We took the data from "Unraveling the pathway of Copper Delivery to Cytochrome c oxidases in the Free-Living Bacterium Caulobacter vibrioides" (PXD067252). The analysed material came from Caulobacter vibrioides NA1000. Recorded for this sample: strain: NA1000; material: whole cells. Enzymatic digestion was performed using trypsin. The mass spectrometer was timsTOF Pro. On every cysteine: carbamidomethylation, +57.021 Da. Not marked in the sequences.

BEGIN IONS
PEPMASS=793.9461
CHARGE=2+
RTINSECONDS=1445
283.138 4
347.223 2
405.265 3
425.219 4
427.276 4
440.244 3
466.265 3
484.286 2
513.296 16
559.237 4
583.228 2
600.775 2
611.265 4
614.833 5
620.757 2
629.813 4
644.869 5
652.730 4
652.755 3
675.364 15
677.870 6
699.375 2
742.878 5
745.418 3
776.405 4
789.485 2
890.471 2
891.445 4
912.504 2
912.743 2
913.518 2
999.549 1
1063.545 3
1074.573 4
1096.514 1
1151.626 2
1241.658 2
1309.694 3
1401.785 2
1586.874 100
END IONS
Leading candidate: GKDVLGKVDSPSGLSK
P(correct): 0.90
Formula: C68H119N19O24; Precursor error: +6.4 ppm; Matched intensity: 59%; Backbone bonds with an ion: 5 of 15; Source protein: Old yellow enzyme (OYE)-family NADH:flavin oxidoreductase (CCNA_02213, A0A0H3C8H7); Protein positions: 111-126; Taxon: Caulobacter vibrioides; Order not fixed by the main ion series: G1-K2, D3-L5, G6-D9, P11-G13, L14-K16
Peak annotations: 283.138 [b3-H2O], 347.223 [y3], 513.296 [b5], 675.364 [y7], 912.504 [b9], 999.549 [b10], 1074.573 [y11], 1401.785 [y14], 1586.874 [precursor]